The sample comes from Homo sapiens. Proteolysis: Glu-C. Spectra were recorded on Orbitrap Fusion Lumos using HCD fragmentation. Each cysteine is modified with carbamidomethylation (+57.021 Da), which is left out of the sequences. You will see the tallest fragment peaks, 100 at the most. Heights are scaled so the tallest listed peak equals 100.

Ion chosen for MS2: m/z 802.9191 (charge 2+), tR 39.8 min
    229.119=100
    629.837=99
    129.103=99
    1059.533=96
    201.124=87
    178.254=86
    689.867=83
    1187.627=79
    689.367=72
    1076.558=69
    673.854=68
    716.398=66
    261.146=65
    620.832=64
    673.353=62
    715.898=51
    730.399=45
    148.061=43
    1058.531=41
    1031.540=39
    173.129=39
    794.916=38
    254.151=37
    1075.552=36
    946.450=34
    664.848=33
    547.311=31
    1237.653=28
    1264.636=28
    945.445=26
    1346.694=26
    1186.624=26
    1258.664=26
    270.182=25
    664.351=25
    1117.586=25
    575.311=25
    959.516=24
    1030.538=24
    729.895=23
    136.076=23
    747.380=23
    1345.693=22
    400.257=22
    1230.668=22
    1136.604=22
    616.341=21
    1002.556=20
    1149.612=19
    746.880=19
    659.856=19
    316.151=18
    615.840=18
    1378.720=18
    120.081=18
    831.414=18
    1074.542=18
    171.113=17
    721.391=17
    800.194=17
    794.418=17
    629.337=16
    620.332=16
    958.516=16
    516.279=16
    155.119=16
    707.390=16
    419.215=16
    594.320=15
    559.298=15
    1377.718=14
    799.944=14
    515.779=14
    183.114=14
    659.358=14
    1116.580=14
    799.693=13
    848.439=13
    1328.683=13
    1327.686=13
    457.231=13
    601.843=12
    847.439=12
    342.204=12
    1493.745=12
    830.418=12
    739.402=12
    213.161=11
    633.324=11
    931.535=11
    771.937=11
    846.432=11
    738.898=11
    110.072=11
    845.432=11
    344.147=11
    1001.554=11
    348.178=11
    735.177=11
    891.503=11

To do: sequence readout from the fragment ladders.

The neutral mass is 1603.824 Da for the 2+ precursor at m/z 802.9191.

y series | from C-terminus | start H2O + H+ (19.018):
y1 148.061: +129.043 = E
y2 261.146: +113.085 = L/I
y3 348.178: +87.032 = S
y4 419.215: +71.037 = A
y5 547.311: +128.096 = K
End of the y ladder to MH+: 1057.52 = a stretch that the mass alone does not identify

In the b series, reading runs from the N-terminus and begins at a proton (1.007):
b2 229.119: +228.112 = a gap that could be D + L/I, or E + V, or M + P
b3 342.204: +113.085 = L/I
b4 457.231: +115.027 = D
b? 831.414: +374.183 = a stretch that the mass alone does not identify
b? 945.445: +114.031 = N
b? 1058.531: +113.086 = L/I
b? 1186.624: +128.093 = K

Partial sequence: [gap 228.112]LD[gap 374.183]NLKASLE. I and L are not distinguished.

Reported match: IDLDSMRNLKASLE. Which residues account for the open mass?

The gap of 228.112 is ID, calculated 228.111.
The gap of 374.183 is SMR, calculated 374.174.
Whole peptide: calculated 1603.824 Da, measured 1603.824.

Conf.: secure, 99%
Interpreted peaks: 229.12 b2, 201.12 a2, 261.15 y2, 148.06 y1, 1058.53 b9, 547.31 y5, 945.45 b8, 1186.62 b10, 1030.54 a9, 400.26 internal LKAS, 316.15 internal LDS, 831.41 b7, 629.34 b11++, 620.33 b11-H2O++, 419.22 y4, 457.23 b4, 342.20 b3, 344.15 internal DLD, 348.18 y3